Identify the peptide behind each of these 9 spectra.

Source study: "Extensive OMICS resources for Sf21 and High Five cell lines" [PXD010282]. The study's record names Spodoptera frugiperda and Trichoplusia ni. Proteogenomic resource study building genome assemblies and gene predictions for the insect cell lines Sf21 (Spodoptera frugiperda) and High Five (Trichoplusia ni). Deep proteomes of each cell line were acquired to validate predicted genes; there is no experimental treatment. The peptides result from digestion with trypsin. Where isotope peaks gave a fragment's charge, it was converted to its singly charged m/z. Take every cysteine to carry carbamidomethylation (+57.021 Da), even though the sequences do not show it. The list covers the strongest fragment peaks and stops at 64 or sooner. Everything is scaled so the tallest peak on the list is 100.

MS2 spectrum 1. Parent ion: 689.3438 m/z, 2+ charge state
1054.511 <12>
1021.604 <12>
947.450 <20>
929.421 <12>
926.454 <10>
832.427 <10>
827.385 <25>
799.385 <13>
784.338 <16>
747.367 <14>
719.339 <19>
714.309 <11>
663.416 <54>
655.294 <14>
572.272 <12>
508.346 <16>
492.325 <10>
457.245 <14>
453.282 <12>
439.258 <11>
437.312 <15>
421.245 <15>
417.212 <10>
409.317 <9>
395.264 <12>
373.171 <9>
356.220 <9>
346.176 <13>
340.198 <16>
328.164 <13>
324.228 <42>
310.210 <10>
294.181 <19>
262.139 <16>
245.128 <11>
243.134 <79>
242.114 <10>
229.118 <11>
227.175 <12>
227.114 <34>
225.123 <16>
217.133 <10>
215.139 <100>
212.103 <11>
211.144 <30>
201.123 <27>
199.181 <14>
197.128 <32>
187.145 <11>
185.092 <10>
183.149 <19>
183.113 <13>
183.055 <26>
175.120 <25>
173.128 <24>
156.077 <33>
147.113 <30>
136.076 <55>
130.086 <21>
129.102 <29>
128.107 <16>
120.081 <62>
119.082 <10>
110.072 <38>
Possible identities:
- VTTQDLFDYFK picked at isotope +1 (confidence 99%)
Assignments:
- 120.081: imm(F)
- 129.102: y_1-18
- 130.086: y_1-17
- 136.076: imm(Y)
- 147.113: y_1
- 173.128: a_2
- 183.113: b_2-18
- 201.123: b_2
- 294.181: y_2
- 457.245: y_3
- 572.272: y_4
- 719.339: y_5
- 832.427: y_6
- 947.450: y_7

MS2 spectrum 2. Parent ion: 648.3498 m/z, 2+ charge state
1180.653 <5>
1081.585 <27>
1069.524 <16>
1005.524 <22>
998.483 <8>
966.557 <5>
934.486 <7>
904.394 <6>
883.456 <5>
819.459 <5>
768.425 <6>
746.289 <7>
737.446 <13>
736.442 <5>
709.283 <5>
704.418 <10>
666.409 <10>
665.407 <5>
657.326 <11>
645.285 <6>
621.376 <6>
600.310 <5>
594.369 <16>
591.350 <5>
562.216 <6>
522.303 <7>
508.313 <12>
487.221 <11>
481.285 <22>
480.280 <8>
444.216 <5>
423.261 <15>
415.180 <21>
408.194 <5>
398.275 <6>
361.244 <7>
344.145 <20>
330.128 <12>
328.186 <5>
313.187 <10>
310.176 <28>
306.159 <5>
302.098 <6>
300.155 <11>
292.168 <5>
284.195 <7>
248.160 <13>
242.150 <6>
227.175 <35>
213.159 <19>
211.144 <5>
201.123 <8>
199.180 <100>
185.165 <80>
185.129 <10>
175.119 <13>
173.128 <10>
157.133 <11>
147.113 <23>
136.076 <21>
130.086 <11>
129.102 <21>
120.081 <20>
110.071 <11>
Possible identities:
- LLADN(+0.98)LM(+15.99)FITK (confidence 99%)
Assignments:
- 120.081: imm(F)
- 129.102: y_1-18
- 130.086: y_1-17
- 147.113: y_1
- 199.180: a_2
- 227.175: b_2
- 248.160: y_2
- 300.155: internal-LAD
- 302.098: internal-ADN(+0.98)
- 344.145: internal-DN(+0.98)L
- 361.244: y_3
- 408.194: internal-LM(+15.99)F
- 415.180: internal-LADN(+0.98)
- 508.313: y_4
- 591.350: y_5-64
- 768.425: y_6
- 819.459: y_7-64
- 883.456: y_7
- 934.486: y_8-64
- 998.483: y_8
- 1005.524: y_9-64
- 1069.524: y_9

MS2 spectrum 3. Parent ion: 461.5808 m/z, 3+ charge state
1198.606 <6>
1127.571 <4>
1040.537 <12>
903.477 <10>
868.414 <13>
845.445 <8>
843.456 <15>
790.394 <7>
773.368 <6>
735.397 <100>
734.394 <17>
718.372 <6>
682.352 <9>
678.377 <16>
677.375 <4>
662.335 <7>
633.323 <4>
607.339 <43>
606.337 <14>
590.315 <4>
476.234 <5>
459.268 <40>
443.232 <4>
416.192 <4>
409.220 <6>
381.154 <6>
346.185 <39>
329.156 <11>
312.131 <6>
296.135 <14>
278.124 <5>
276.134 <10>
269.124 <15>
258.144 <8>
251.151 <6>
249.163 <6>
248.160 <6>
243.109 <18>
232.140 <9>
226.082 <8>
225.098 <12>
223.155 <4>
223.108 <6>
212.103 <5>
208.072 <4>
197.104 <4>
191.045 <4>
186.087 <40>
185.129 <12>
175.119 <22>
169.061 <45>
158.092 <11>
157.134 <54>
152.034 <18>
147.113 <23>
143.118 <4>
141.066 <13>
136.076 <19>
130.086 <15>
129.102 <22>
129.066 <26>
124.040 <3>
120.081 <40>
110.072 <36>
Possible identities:
- ALASHLQSVEAEK (confidence 99%)
Assignments:
- 110.072: imm(H)
- 129.102: y_1-18
- 130.086: y_1-17
- 147.113: y_1
- 157.134: a_2
- 185.129: b_2
- 258.144: y_2-18
- 278.124: internal-ASH-18
- 296.135: internal-ASH
- 409.220: internal-LASH
- 476.234: y_4
- 662.335: y_6
- 773.368: y_7-17
- 790.394: y_7
- 903.477: y_8
- 1040.537: y_9
- 1127.571: y_10
- 1198.606: y_11

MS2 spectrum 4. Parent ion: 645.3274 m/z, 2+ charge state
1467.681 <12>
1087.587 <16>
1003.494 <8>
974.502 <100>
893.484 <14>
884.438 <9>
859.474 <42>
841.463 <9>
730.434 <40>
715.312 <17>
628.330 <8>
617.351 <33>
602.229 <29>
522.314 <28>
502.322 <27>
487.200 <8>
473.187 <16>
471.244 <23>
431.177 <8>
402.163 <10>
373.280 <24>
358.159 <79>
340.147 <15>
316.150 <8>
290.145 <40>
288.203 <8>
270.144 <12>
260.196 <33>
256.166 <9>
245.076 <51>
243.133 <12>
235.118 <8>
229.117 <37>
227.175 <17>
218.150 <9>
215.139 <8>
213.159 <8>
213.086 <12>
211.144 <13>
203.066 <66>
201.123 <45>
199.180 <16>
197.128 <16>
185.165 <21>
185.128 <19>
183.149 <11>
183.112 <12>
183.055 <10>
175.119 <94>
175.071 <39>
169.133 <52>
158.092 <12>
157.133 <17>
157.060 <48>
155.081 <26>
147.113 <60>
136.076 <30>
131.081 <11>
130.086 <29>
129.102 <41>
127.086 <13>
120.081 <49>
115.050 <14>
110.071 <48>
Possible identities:
- SDIDELN(+0.98)ELLK (confidence 99%)
Assignments:
- 129.102: y_1-18
- 130.086: y_1-17
- 147.113: y_1
- 175.071: a_2
- 203.066: b_2
- 260.196: y_2
- 316.150: b_3
- 340.147: internal-IDE-18
- 358.159: internal-IDE
- 373.280: y_3
- 431.177: b_4
- 471.244: internal-IDEL
- 473.187: internal-DIDE
- 487.200: internal-ELN(+0.98)E
- 502.322: y_4
- 617.351: y_5
- 730.434: y_6
- 841.463: y_7-18
- 859.474: y_7
- 974.502: y_8
- 1087.587: y_9

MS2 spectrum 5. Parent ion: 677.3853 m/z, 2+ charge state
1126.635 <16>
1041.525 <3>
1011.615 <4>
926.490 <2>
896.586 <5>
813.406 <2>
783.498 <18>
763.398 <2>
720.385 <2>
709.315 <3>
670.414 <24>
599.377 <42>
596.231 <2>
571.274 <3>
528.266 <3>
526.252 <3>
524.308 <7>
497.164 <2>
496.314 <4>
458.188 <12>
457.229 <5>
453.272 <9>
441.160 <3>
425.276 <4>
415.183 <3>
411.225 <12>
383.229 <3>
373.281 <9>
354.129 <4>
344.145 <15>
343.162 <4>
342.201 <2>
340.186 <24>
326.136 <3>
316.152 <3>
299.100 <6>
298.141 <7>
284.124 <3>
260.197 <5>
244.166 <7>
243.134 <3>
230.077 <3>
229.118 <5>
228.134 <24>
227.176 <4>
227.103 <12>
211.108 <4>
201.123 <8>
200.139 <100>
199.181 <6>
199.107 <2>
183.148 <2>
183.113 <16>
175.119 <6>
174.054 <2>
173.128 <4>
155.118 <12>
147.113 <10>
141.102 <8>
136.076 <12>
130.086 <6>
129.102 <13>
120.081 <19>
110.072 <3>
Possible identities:
- NIN(+0.98)DIIAPELLK (confidence 99%)
Assignments:
- 129.102: y_1-18
- 130.086: y_1-17
- 147.113: y_1
- 199.107: internal-PE-28
- 199.181: internal-II-28
- 200.139: a_2
- 201.123: internal-IN(+0.98)-28
- 211.108: b_2-17
- 227.103: internal-PE
- 227.176: internal-II
- 228.134: b_2
- 229.118: internal-IN(+0.98)
- 243.134: internal-EL
- 260.197: y_2
- 298.141: internal-APE
- 326.136: b_3-17
- 340.186: internal-PEL
- 342.201: internal-DII
- 343.162: b_3
- 344.145: internal-IN(+0.98)D
- 373.281: y_3
- 411.225: internal-IAPE
- 441.160: b_4-17
- 453.272: internal-PELL
- 457.229: internal-IN(+0.98)DI
- 458.188: b_4
- 571.274: b_5
- 599.377: y_5
- 670.414: y_6
- 783.498: y_7
- 896.586: y_8
- 1011.615: y_9
- 1126.635: y_10

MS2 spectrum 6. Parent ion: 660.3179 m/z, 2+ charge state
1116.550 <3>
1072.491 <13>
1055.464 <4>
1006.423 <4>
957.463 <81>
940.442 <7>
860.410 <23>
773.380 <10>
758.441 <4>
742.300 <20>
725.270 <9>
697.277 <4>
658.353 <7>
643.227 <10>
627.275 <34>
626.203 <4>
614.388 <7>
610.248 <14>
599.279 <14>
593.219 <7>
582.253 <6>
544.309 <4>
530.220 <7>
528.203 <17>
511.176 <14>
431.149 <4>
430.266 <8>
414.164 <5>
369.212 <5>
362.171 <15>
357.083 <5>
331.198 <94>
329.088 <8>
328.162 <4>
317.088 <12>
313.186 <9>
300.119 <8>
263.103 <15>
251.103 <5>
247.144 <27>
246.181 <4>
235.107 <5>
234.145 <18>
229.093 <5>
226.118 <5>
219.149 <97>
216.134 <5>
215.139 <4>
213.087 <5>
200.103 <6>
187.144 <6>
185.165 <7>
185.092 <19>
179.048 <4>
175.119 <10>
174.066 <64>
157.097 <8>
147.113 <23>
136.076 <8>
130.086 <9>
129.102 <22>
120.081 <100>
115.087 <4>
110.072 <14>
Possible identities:
- VFDPSDNNVPSK picked at isotope +1 (confidence 99%)
Assignments:
- 120.081: imm(F)
- 129.102: y_1-18
- 130.086: y_1-17
- 147.113: y_1
- 157.097: internal-PS-28
- 185.092: internal-PS
- 213.087: internal-DP
- 216.134: y_2-18
- 219.149: a_2
- 229.093: internal-NN
- 234.145: y_2
- 235.107: internal-FD-28
- 247.144: b_2
- 263.103: internal-FD
- 300.119: internal-DPS
- 313.186: y_3-18
- 328.162: internal-NNV
- 331.198: y_3
- 362.171: b_3
- 414.164: internal-PSDN
- 430.266: y_4
- 431.149: internal-SDNN
- 528.203: internal-PSDNN
- 544.309: y_5
- 627.275: internal-PSDNNV
- 658.353: y_6
- 773.380: y_7
- 860.410: y_8
- 940.442: y_9-17
- 957.463: y_9
- 1055.464: y_10-17
- 1072.491: y_10

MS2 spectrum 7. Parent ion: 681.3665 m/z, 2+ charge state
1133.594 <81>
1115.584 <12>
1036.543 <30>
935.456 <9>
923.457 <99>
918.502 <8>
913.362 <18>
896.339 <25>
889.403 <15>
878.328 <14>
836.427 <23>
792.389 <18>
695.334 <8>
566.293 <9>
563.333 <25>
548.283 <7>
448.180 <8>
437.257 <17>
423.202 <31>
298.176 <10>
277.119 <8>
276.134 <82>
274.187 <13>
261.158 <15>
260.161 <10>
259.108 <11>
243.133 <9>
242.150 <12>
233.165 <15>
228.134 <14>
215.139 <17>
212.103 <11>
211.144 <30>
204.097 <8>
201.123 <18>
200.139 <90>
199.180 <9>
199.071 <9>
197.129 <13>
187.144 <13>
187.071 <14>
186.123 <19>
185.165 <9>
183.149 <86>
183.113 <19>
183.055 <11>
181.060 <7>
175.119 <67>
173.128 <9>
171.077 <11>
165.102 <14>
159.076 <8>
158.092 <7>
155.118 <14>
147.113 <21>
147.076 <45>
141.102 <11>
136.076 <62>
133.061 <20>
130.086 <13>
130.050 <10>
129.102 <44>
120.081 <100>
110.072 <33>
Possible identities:
- NIPLSGTDLFQR picked at isotope +1 (confidence 99%)
Assignments:
- 120.081: imm(F)
- 158.092: y_1-17
- 175.119: y_1
- 200.139: a_2
- 228.134: b_2
- 298.176: internal-PLS
- 563.333: y_4
- 836.427: y_7
- 923.457: y_8
- 1036.543: y_9
- 1115.584: y_10-18
- 1133.594: y_10

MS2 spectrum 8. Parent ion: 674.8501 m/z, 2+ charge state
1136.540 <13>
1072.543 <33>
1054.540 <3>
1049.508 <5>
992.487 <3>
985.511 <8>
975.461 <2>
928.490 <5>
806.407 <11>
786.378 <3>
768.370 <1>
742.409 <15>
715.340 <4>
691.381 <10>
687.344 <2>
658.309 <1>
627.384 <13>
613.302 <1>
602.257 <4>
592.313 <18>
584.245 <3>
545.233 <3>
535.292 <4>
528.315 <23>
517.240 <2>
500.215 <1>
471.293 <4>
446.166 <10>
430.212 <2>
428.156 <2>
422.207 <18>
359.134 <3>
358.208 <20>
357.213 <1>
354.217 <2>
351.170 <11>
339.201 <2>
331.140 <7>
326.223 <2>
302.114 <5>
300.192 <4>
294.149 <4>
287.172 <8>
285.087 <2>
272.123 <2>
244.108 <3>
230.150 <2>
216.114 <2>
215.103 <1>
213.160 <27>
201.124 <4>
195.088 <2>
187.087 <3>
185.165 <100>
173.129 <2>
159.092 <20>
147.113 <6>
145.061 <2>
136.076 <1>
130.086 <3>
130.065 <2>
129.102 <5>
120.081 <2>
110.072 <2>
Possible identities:
- VISGWDVGIAGM(+15.99)K (confidence 99%)
Assignments:
- 129.102: y_1-18
- 130.086: y_1-17
- 145.061: internal-SG
- 147.113: y_1
- 159.092: imm(W)
- 173.129: internal-IS-28
- 185.165: a_2
- 201.124: internal-IS
- 213.160: b_2
- 215.103: internal-DV
- 216.114: internal-GW-28
- 230.150: y_2-64
- 244.108: internal-GW
- 272.123: internal-DVG
- 287.172: y_3-64
- 294.149: y_2
- 300.192: b_3
- 302.114: internal-WD
- 331.140: internal-SGW
- 339.201: b_4-18
- 351.170: y_3
- 357.213: b_4
- 358.208: y_4-64
- 359.134: internal-GWD
- 422.207: y_4
- 446.166: internal-SGWD
- 471.293: y_5-64
- 528.315: y_6-64
- 535.292: y_5
- 592.313: y_6
- 627.384: y_7-64
- 691.381: y_7
- 742.409: y_8-64
- 806.407: y_8
- 928.490: y_9-64
- 975.461: y_9-17
- 985.511: y_10-64
- 992.487: y_9
- 1049.508: y_10
- 1072.543: y_11-64
- 1136.540: y_11

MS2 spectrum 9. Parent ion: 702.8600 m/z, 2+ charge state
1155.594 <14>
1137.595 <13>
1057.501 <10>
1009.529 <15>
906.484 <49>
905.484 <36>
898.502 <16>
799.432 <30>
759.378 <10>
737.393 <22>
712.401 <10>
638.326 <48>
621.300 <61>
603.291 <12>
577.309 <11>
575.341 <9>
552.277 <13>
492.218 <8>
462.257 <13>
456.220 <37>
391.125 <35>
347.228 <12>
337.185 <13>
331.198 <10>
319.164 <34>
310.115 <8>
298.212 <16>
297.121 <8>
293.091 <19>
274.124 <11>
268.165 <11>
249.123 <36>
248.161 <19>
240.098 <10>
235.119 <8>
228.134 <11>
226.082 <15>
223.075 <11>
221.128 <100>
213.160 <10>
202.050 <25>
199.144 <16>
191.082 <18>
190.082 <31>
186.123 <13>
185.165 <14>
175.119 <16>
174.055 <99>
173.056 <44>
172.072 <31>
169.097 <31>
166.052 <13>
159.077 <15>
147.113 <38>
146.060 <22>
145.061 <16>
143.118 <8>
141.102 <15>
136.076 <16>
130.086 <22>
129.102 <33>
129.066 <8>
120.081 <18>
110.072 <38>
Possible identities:
- TFEQVSHIDVTK picked at isotope +1 (confidence 90%)
Assignments:
- 110.072: imm(H)
- 120.081: imm(F)
- 129.102: y_1-18
- 130.086: y_1-17
- 147.113: y_1
- 221.128: a_2
- 248.161: y_2
- 249.123: b_2
- 347.228: y_3
- 462.257: y_4
- 575.341: y_5
- 712.401: y_6
- 799.432: y_7
- 898.502: y_8
- 1009.529: y_9-17
- 1057.501: b_9
- 1137.595: y_10-18
- 1155.594: y_10